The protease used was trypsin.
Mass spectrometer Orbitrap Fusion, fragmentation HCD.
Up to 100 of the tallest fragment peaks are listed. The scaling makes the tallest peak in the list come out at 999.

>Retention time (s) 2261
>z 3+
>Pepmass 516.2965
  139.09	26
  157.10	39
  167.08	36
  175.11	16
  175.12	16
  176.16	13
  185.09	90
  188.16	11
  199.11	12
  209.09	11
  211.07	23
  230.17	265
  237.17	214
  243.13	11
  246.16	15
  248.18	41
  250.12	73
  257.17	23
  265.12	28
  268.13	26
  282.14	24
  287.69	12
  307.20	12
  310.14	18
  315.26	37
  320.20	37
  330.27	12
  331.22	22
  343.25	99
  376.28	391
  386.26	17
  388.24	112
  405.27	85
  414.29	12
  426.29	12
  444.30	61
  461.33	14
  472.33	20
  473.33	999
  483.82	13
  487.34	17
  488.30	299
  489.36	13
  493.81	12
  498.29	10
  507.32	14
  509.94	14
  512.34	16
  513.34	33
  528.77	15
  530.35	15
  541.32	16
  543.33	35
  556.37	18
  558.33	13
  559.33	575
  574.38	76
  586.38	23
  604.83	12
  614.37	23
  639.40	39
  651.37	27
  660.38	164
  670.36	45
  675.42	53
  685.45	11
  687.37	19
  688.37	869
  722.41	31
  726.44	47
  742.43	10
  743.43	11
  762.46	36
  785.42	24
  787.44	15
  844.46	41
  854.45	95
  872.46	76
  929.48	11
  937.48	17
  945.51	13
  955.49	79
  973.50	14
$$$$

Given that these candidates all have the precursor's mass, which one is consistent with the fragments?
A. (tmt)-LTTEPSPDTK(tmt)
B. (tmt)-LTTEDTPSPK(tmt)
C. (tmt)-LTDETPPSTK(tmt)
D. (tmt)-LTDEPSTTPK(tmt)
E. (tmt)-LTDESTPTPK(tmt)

D. Matching b and y ions: 3 for A, 5 for B, 5 for C, 14 for D and 10 for E.

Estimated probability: 0.99
What each peak is: 376.28 = y1 | 473.33 = y2 | 237.17 = y2++ | 574.38 = y3 | 287.69 = y3++ | 675.42 = y4 | 762.46 = y5 | 343.25 = b1 | 444.30 = b2 | 559.33 = b3 | 688.37 = b4 | 785.42 = b5 | 872.46 = b6 | 973.50 = b7 | 556.37 = y3-H2O | 426.29 = b2-H2O | 541.32 = b3-H2O | 670.36 = b4-H2O | 854.45 = b6-H2O | 955.49 = b7-H2O | 315.26 = a1 | 660.38 = a4 | 844.46 = a6 | 945.51 = a7 | 157.10 = int(PS-CO) | 167.08 = int(PS-H2O) | 185.09 = int(PS) | 199.11 = int(TP) | 230.17 = cleaved tag